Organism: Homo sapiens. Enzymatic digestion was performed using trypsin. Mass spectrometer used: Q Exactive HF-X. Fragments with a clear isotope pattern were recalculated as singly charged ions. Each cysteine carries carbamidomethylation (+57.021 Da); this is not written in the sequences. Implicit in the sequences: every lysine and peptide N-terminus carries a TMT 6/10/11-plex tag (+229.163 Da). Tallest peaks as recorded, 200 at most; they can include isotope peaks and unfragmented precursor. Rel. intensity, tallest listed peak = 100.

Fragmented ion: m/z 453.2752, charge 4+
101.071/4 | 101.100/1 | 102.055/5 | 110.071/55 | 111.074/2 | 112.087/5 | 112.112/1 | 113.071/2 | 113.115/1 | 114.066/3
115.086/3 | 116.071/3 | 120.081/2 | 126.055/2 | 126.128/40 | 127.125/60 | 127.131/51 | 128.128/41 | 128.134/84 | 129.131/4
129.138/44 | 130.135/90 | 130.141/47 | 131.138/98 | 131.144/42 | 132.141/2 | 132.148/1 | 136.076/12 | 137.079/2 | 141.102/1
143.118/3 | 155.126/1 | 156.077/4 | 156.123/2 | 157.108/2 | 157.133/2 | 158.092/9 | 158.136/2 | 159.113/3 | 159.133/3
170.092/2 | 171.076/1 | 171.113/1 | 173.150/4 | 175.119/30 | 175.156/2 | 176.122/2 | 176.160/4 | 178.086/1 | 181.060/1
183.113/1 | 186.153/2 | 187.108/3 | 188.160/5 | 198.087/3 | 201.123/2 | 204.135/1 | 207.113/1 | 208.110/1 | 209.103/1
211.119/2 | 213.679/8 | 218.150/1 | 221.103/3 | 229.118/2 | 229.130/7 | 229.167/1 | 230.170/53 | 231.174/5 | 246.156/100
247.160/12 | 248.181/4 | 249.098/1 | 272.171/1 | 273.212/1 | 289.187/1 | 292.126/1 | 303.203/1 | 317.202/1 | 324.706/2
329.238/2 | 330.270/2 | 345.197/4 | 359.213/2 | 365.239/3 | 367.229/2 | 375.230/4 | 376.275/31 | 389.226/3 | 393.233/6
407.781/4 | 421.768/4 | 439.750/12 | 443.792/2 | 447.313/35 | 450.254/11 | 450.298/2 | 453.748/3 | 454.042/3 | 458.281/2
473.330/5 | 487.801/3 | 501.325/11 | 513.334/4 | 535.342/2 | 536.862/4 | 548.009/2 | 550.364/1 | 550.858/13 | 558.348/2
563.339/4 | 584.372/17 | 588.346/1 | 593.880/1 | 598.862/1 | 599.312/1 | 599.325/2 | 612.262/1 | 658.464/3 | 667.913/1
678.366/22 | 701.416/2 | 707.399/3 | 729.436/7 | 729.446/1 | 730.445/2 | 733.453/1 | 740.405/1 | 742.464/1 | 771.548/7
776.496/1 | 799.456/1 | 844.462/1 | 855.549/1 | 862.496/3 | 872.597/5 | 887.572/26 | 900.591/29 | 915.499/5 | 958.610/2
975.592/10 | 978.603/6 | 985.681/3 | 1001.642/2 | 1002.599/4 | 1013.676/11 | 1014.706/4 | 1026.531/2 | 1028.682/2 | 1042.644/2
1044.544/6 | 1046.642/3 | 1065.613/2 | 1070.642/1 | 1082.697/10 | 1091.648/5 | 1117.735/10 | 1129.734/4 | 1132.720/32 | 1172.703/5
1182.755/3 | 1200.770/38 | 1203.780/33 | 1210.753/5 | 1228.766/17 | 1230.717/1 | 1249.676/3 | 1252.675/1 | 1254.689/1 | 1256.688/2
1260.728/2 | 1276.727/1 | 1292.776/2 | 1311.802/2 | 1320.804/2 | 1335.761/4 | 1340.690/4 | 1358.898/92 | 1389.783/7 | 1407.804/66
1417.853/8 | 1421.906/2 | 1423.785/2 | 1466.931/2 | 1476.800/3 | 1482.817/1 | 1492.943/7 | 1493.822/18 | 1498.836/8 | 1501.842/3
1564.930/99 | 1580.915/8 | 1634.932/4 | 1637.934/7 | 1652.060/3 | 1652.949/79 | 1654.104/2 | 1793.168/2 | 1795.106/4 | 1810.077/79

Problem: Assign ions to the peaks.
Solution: 112.09 imm R-NH3, 126.13 tag reporter, 127.13 tag reporter, 127.13 tag reporter, 128.13 tag reporter, 128.13 tag reporter, 129.13 tag reporter, 129.14 tag reporter, 130.14 tag reporter, 130.14 tag reporter, 131.14 tag reporter, 131.14 tag reporter, 132.14 tag reporter 13C, 132.15 tag reporter 13C, 136.08 imm Y, 137.08 imm Y 13C, 157.11 y1-H2O, 158.09 y1-NH3, 175.12 y1, 176.12 y1 13C, 229.13 y2-NH3, 230.17 intact tag, 231.17 intact tag 13C, 246.16 y2, 247.16 y2 13C, 365.24 a1, 393.23 b1, 450.25 b2, 535.34 a3, 558.35 y6-NH3++, 563.34 b3, 678.37 b4, 701.42 y4-NH3, 887.57 internal DGKK, 1132.72 y6, 1230.72 y7-NH3, 1417.85 y9, 1564.93 b8, 1810.08 parent

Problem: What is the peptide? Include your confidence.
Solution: YGLDGKKDAR - confident

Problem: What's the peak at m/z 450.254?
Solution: The peak at m/z 450.254 comes from b2, that is, the first 2 residues (YG), charge 1+.